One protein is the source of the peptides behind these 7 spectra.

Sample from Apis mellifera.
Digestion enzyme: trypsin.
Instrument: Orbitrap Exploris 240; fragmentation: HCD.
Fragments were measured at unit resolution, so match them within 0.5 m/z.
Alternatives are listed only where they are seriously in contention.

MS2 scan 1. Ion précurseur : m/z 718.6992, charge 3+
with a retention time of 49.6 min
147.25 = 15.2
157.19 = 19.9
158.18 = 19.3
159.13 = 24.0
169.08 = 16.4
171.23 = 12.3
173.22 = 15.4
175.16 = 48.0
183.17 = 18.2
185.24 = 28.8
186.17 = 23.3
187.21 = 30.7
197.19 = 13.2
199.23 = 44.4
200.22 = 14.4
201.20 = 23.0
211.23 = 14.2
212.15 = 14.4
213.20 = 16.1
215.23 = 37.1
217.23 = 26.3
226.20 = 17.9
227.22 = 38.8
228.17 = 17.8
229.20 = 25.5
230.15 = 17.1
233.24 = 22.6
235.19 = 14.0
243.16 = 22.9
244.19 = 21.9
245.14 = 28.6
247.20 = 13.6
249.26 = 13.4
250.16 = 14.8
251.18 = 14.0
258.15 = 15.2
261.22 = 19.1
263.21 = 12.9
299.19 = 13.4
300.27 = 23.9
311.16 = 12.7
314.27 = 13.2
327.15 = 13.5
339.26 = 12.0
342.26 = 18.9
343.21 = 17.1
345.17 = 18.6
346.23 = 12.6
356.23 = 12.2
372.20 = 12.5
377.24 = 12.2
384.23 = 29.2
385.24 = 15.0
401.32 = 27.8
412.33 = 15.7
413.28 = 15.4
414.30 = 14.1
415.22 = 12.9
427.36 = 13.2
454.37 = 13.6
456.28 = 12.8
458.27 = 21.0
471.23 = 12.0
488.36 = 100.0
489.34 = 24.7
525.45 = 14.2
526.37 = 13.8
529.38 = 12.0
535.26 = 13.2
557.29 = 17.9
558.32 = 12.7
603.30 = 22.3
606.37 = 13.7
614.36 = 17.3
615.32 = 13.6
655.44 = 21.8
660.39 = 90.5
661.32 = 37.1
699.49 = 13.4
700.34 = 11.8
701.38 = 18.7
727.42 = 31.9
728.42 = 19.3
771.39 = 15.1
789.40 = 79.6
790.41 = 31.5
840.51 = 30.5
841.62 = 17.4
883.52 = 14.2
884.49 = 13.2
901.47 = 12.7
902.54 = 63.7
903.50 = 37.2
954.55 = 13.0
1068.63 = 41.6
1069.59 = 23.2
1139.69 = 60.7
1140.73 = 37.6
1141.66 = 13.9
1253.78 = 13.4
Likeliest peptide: NASFHGILLDAILEGDSPER (99%)
Annotated peaks: y1-H2O at 157.19; y1 at 175.16; y3-NH3 at 384.23; y3 at 401.32; y4 at 488.36; y4 isotope at 489.34; b5 at 557.29; y5 at 603.30; b6 at 614.36; y6 at 660.39; y6 isotope at 661.32; b7 at 727.42; b7 isotope at 728.42; y7-H2O or y14++ at 771.39; y7 at 789.40; y7 isotope at 790.41; b8 at 840.51; b8 isotope at 841.62; y8 at 902.54; y8 isotope at 903.50; b10 at 1068.63; b10 isotope at 1069.59; b11 at 1139.69; b11 isotope at 1140.73

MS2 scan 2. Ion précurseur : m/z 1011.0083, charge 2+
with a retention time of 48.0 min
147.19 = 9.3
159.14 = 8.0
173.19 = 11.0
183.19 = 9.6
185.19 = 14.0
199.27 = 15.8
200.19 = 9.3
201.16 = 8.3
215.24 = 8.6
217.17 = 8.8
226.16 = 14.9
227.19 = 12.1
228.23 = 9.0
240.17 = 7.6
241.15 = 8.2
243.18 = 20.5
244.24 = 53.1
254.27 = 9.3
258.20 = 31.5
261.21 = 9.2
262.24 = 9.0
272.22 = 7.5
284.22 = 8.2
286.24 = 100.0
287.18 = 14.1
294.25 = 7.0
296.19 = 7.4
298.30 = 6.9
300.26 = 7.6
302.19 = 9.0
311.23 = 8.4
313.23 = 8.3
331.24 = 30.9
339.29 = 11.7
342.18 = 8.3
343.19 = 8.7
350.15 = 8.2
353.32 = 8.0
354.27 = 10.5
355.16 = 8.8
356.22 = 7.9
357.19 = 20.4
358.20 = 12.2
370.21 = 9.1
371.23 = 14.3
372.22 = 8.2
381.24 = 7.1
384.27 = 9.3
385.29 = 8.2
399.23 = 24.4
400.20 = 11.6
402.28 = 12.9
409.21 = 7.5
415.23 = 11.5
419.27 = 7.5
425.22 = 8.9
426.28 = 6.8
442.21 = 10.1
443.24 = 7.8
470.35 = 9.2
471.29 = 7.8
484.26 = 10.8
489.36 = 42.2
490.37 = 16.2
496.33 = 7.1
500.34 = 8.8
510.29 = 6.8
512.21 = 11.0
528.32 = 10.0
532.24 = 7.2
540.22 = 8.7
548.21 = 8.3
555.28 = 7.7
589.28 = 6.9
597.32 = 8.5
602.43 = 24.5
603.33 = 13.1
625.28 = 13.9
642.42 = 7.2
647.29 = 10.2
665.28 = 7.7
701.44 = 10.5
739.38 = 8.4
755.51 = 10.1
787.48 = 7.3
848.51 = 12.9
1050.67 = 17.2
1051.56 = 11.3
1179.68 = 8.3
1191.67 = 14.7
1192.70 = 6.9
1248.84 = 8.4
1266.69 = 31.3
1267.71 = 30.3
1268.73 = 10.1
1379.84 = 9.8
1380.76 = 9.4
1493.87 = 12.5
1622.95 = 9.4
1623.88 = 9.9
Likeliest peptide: DGLIENLSESDFVISASPK (99%)
Annotated peaks: y1 at 147.19; b2 at 173.19; y2-H2O at 226.16; y2 at 244.24; a3 at 258.20; b3 at 286.24; y3-H2O at 313.23; y3 at 331.24; a4 at 371.23; b4-H2O at 381.24; y4-H2O at 384.27; b4 at 399.23; y4 at 402.28; y5 at 489.36; y5 isotope at 490.37; a5 at 500.34; b5-H2O at 510.29; b5 at 528.32; y6 at 602.43; b6-NH3 at 625.28; b6 at 642.42; y7 at 701.44; b7 at 755.51; y8 at 848.51; y10 at 1050.67; y10 isotope at 1051.56; y11 at 1179.68; y12 at 1266.69; y12 isotope at 1267.71; y13 at 1379.84; y13 isotope at 1380.76; y14 at 1493.87; y15 at 1622.95; y15 isotope at 1623.88

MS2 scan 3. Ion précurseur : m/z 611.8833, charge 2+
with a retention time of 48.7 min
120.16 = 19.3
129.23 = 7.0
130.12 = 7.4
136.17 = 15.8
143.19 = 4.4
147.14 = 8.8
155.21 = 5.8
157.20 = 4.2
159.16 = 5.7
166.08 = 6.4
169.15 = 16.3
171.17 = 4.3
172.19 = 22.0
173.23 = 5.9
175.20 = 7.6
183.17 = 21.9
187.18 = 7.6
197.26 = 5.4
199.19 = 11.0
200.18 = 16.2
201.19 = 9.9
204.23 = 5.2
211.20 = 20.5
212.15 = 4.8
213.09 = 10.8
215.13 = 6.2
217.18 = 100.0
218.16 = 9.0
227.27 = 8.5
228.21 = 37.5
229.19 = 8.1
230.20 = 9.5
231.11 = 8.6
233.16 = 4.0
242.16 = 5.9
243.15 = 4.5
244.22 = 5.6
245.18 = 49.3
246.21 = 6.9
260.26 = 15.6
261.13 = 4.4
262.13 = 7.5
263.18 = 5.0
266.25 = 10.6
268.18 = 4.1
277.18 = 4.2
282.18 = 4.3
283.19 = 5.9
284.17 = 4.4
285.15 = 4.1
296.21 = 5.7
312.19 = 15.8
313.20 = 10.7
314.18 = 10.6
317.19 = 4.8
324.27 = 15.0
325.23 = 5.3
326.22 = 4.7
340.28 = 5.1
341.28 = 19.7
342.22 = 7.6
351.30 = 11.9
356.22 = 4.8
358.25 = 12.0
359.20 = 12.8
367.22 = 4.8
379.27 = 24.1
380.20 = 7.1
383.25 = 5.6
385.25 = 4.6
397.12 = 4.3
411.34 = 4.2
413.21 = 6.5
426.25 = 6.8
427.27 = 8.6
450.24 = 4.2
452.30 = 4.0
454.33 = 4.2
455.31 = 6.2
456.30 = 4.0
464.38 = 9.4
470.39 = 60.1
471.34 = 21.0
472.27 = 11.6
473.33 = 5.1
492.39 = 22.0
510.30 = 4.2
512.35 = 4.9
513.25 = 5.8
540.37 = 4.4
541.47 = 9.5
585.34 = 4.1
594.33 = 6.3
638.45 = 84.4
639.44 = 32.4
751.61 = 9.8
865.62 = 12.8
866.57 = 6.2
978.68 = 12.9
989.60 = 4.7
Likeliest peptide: MLLNIPAPILK (99%)
Annotated peaks: y1-H2O at 129.23; y1-NH3 at 130.12; y1 at 147.14; a2 at 217.18; b2 at 245.18; y2 at 260.26; b3-H2O at 340.28; b3 at 358.25; b4-H2O at 454.33; b4-NH3 at 455.31; y4 at 470.39; y4 isotope at 471.34; b4 at 472.27; y5 at 541.47; b5 at 585.34; y6 at 638.45; y6 isotope at 639.44; y7 at 751.61; y8 at 865.62; y8 isotope at 866.57; y9 at 978.68

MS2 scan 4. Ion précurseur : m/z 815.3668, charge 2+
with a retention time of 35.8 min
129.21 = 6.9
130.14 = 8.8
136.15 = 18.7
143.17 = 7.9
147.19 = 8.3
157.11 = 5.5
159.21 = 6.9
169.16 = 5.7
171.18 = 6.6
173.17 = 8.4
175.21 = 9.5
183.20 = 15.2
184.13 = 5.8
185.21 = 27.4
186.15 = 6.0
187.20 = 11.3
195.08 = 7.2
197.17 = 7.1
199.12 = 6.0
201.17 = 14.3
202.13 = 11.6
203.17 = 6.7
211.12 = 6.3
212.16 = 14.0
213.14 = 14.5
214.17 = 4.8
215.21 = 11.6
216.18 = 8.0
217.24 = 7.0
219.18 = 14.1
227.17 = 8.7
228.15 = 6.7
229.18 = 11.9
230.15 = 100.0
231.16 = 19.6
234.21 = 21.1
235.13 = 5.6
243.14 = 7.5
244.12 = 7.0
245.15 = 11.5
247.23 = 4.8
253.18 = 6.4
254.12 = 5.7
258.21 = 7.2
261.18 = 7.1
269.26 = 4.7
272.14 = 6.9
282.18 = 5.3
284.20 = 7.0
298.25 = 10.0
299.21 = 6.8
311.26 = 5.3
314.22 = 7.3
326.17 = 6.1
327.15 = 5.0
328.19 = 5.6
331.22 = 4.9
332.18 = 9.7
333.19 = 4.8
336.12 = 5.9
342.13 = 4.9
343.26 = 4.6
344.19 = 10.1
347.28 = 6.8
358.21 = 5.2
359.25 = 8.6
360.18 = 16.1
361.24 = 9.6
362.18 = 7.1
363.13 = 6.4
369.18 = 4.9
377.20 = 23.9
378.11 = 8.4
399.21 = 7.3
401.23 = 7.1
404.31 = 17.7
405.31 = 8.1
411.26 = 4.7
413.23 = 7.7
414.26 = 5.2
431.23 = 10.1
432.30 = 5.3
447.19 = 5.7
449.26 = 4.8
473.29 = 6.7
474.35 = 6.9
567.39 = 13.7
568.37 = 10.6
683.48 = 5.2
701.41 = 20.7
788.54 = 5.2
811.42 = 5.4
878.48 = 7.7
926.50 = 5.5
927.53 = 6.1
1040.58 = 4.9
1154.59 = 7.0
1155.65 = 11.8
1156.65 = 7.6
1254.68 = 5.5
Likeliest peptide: DNFVDLDEDYGLSK (99%)
Annotated peaks: y1-H2O at 129.21; y1-NH3 at 130.14; imm(Y) at 136.15; y1 at 147.19; b2-H2O at 212.16; b2-NH3 at 213.14; b2 at 230.15; y2 at 234.21; y3 at 347.28; b3-H2O at 359.25; b3-NH3 at 360.18; b3 at 377.20; b3 isotope at 378.11; y4 at 404.31; y5 at 567.39; y7 at 811.42; y8 at 926.50; y10 at 1154.59

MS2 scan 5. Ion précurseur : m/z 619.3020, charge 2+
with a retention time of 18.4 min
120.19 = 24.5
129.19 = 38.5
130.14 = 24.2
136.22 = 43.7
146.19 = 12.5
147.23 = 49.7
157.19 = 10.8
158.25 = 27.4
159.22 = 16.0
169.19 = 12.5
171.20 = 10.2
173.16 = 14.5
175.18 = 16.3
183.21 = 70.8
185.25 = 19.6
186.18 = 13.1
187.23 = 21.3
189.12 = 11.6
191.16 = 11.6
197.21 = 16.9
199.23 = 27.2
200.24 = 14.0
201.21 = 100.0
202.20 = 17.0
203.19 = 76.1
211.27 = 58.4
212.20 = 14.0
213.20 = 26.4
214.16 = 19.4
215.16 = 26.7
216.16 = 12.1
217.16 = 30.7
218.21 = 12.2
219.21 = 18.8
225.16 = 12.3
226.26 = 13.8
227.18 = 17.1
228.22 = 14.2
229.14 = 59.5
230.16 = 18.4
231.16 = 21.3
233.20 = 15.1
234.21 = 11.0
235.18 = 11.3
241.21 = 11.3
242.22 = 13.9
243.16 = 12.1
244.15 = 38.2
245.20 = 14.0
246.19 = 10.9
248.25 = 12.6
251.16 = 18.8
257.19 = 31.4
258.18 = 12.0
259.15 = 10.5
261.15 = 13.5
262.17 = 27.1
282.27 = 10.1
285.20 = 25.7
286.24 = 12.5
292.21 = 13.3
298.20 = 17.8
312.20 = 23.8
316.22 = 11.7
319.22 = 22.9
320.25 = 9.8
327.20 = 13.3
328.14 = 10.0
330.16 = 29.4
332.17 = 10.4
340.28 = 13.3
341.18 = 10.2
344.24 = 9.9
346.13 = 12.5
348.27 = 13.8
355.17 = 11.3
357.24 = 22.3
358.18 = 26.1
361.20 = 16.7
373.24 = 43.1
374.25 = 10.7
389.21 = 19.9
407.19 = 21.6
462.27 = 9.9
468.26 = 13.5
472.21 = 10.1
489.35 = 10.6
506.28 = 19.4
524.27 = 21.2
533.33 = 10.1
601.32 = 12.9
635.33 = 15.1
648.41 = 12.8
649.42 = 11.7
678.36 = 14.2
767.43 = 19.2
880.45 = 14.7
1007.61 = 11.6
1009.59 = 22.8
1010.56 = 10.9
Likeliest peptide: VEEIDQYVDK (99%)
Annotated peaks: y1-H2O at 129.19; imm(Y) at 136.22; y1 at 147.23; a2 at 201.21; b2 at 229.14; y2-H2O at 244.15; y2 at 262.17; a3 at 330.16; y3-NH3 at 344.24; b3 at 358.18; y3 at 361.20; y4-H2O at 506.28; y4 at 524.27; y5-NH3 at 635.33; y6 at 767.43; y7 at 880.45; y8 at 1009.59; y8 isotope at 1010.56

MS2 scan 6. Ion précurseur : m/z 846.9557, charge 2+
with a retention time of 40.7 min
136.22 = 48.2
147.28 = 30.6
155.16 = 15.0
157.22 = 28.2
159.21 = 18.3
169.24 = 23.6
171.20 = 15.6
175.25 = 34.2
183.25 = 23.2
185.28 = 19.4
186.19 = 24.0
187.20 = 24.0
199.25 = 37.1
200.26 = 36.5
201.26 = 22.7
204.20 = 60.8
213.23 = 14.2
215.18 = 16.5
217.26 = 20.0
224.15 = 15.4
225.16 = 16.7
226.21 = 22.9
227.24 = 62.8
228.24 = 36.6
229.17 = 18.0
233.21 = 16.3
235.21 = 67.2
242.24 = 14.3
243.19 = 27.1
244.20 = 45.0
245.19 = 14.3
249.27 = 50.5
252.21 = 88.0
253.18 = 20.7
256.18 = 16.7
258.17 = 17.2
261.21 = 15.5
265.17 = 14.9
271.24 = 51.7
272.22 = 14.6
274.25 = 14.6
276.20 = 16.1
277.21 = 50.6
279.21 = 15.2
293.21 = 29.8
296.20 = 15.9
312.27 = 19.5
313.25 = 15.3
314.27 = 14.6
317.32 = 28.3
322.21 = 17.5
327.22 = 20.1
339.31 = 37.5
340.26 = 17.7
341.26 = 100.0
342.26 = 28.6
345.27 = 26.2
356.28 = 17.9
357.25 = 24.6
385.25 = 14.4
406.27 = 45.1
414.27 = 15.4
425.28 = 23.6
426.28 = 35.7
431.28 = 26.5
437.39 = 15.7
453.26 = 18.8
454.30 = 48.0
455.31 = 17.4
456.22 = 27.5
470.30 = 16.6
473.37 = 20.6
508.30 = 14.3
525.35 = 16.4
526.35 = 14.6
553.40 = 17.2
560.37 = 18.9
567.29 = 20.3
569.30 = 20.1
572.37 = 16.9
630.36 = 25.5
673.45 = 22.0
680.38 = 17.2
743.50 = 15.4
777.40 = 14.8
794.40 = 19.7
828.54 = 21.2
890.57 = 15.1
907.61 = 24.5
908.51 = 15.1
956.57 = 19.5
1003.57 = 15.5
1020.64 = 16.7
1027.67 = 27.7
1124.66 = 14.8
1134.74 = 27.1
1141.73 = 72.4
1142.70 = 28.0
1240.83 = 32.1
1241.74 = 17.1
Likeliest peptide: NHSNNLNLLLENIGK (99%)
Annotated peaks: y1 at 147.28; y2-H2O at 186.19; y2-NH3 at 187.20; y2 at 204.20; a2 at 224.15; b2-NH3 at 235.21; b2 at 252.21; y3 at 317.32; b3-NH3 at 322.21; b3 at 339.31; a4 at 425.28; y4 at 431.28; b4 at 453.26; b8++ at 454.30; y5 at 560.37; b5 at 567.29; y6 at 673.45; b6 at 680.38; b7-NH3 at 777.40; b7 at 794.40; b8 at 907.61; b8 isotope at 908.51; b9-NH3 at 1003.57; b9 at 1020.64; y11 at 1240.83; y11 isotope at 1241.74

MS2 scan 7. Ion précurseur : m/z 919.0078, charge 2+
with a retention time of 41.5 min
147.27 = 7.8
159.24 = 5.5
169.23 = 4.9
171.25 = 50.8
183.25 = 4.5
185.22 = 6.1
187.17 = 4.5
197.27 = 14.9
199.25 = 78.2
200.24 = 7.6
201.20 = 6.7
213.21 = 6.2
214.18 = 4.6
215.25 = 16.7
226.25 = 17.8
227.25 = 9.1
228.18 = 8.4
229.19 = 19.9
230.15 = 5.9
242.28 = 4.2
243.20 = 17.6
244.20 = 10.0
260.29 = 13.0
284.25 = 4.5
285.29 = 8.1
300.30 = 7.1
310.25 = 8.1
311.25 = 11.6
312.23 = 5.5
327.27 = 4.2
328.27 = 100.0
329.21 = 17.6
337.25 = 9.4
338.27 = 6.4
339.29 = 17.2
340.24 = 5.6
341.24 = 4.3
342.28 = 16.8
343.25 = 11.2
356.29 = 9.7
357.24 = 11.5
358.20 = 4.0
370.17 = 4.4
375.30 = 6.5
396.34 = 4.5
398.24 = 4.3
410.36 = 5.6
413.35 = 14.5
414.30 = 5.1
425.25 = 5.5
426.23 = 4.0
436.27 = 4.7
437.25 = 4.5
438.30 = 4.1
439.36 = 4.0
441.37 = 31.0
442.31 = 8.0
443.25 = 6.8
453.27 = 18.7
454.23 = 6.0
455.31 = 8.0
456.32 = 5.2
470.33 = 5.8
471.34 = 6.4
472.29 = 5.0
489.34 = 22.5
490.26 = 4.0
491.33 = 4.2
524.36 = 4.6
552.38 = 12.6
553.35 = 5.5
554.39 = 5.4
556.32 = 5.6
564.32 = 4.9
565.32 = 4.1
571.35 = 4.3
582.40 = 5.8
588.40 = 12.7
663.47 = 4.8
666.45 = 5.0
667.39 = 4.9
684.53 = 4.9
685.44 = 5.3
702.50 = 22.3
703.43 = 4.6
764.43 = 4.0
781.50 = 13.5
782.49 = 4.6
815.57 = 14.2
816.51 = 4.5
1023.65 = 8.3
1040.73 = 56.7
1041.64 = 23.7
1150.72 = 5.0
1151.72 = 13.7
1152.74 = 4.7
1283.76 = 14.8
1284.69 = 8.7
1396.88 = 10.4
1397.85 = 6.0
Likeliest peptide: VVEIIDQPQLNVNDLK (99%)
Annotated peaks: y1 at 147.27; a2 at 171.25; b2 at 199.25; y2-H2O at 242.28; y2-NH3 at 243.20; y2 at 260.29; a3 at 300.30; b3-H2O at 310.25; b3-NH3 at 311.25; b3 at 328.27; y3-H2O at 357.24; y3 at 375.30; a4 at 413.35; b4 at 441.37; b4 isotope at 442.31; y4-H2O at 471.34; y4 at 489.34; y4 isotope at 490.26; y5-NH3 at 571.35; y5 at 588.40; y6-H2O at 684.53; y6-NH3 at 685.44; y6 at 702.50; y6 isotope at 703.43; y7 at 815.57; y7 isotope at 816.51; y9-NH3 at 1023.65; y9 at 1040.73; y9 isotope at 1041.64; y10-H2O at 1150.72; y10-NH3 at 1151.72; y10-NH3 isotope at 1152.74; y11 at 1283.76; y11 isotope at 1284.69; y12 at 1396.88; y12 isotope at 1397.85

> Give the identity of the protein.
Fatty acid synthase (412815, A0A7M7H069).